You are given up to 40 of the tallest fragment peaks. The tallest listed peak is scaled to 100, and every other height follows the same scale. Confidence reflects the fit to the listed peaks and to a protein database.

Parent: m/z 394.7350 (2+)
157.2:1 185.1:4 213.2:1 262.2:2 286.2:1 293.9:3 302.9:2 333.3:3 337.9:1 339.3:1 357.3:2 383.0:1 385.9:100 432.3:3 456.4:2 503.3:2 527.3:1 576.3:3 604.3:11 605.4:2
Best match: LATAVASR
Conf.: 0.99
Precursor error: +0.3 ppm
Backbone bonds with an ion: 5 of 7
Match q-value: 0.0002
Order taken from the database: L1-A2, S7-R8
Ions assigned: y2 262.2, y3 333.3, y4 432.3, y5 503.3, y6 604.3, y6++ 302.9, b2 185.1, b4 357.3, b5 456.4, b6 527.3, y6-H2O++ 293.9, b4-H2O 339.3, parent-H2O++ 385.9, y6 13C 605.4

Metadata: The study's record names Bathymodiolus thermophilus and Bathymodiolus azoricus. Sample details: material: gill tissue. The peptides come from proteins digested with trypsin. MS2 resolution: low (0.5 m/z tolerance).